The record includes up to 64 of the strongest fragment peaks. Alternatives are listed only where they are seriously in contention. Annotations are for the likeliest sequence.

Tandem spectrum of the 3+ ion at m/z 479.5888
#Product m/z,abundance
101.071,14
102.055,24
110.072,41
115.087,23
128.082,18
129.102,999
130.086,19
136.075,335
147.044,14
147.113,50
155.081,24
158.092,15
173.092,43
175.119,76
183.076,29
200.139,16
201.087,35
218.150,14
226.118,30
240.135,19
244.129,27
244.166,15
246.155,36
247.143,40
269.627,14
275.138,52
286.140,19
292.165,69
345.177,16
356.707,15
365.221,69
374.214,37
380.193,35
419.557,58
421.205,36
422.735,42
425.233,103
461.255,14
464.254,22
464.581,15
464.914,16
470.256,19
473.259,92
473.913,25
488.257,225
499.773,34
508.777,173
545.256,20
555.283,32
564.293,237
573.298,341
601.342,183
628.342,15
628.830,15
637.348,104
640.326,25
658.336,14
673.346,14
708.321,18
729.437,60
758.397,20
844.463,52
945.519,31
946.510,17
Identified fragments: Imm-Q 101.071 | Imm-E 102.055 | Imm-Y 136.075 | internal AT-18 155.081 | y1-17 158.092 | internal AT 173.092 | y1 175.119 | internal EA-18 183.076 | internal EA 201.087 | internal DK 244.129 | y2 246.155 | b2-17 275.138 | b2 292.165 | internal TDK 345.177 | y6-17^2 356.707 | y6^2 365.221 | y3 374.214 | b3 421.205 | y7^2 422.735 | y11^3 425.233 | y8-18^2 464.254 | y8^2 473.259 | precursor-17^3 473.913 | y4 488.257 | y9-18^2 499.773 | y9^2 508.777 | y10-18^2 564.293 | y10^2 573.298 | y5 601.342 | y11-18^2 628.342 | y11-17^2 628.830 | y11^2 637.348 | b6 708.321 | y6 729.437 | y7 844.463 | y8 945.519
Potential peptides:
  YKEATDKLNQAR 0.99
Error: +1.8 ppm | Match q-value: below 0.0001 | Protein match: ATP synthase subunit b, chloroplastic (atpF, P06291) | Protein positions: 71-82 | Measured neutral mass: 1435.745 Da

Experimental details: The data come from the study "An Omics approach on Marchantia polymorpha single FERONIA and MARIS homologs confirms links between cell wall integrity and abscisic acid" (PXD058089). Taxonomy: Marchantia polymorpha. Experimental condition: run type: fraction series; material: thallus with rhizoids; pooled conditions: Tak-1, Tak-2, Mpfer-1, Mpmri-1; extract: strong cation exchange fractionation; fraction: SCX fraction 8. Proteolysis was carried out with trypsin. The instrument in this experiment was Q Exactive Plus; ions were fragmented by HCD.